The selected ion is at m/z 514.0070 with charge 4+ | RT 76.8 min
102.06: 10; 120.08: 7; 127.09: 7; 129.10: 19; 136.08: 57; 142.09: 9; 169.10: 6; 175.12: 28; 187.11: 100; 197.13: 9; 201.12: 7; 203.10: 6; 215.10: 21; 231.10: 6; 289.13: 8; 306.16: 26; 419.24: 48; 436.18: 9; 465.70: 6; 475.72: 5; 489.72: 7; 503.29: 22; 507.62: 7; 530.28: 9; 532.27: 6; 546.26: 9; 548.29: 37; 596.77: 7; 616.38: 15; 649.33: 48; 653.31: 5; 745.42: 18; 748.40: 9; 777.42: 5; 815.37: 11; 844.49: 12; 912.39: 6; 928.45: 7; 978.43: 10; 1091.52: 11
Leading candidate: DVYDDGKHVYLVTELMR (high)
Formula: C91H141N23O29S | Theoretical neutral mass: 2051.9986 Da | Precursor error: +0.1 ppm | Share of listed intensity explained: 68% | Bonds covered: 9 of 16 | From protein: Ribosomal protein S6 kinase alpha-1 (RPS6KA1, Q15418) | Residues: 477-493 | Species: Homo sapiens
Fragment assignments: 102.06 is Imm-E, 136.08 is Imm-Y, 175.12 is y1, 187.11 is a2, 201.12 is internal-VT, 203.10 is internal-TE-CO, 215.10 is b2, 231.10 is internal-TE, 289.13 is y2-NH3, 306.16 is y2, 419.24 is y3, 465.70 is b8 2+, 530.28 is y4-H2O, 548.29 is y4, 596.77 is b10 2+, 649.33 is y5, 653.31 is b11 2+, 748.40 is y6, 912.39 is b8-H2O

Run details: The sample derives from Homo sapiens. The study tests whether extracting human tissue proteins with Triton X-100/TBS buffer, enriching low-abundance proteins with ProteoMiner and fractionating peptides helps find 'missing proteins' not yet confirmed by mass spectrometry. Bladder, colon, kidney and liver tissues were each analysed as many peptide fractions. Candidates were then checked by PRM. Conditions of this sample: material: bladder tissue; method: LC-MS/MS, Q Exactive HF. The digest was prepared with trypsin. Fragmented using HCD.